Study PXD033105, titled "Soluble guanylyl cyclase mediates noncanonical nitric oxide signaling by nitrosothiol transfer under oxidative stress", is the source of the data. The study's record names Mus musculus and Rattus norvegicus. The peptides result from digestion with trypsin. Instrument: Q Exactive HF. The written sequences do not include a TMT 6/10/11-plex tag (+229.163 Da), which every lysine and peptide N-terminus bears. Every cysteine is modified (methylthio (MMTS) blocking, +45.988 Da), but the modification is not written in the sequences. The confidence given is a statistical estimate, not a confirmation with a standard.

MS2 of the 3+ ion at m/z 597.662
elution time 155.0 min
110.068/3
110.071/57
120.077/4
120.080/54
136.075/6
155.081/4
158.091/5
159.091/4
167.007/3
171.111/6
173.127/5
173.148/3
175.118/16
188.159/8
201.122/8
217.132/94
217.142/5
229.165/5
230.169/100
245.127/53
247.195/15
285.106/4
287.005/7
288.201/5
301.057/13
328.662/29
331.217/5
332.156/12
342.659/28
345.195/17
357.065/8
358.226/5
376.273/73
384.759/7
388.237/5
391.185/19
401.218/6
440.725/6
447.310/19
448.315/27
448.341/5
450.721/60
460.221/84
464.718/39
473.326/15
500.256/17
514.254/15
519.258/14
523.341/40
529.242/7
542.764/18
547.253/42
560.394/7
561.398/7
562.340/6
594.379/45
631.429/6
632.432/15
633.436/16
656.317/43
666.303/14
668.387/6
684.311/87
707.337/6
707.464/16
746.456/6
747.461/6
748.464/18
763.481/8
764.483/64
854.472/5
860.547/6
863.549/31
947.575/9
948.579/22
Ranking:
#1 DDSHPFVGLAFK, probability 99%
Modifications: only the fixed ones
Bond coverage: 11 of 11
Neutral mass: 1789.964 Da
Residues the ladder does not order: none
Marked peaks: 376.273: y1; 523.341: y2; 594.379: y3; 707.464: y4; 764.483: y5; 863.549: y6; 345.195: b1; 460.221: b2; 547.253: b3; 684.311: b4; 342.659: b4++; 391.185: b5++; 464.718: b6++; 514.254: b7++; 542.764: b8++; 747.461: y5-NH3; 529.242: b3-H2O; 666.303: b4-H2O; 519.258: a3; 656.317: a4; 171.111: int. GL; 217.132: int. PF-CO; 245.127: int. PF; 401.218: int. PFVG; 110.071: H immonium; 120.080: F immonium; 230.169: intact tag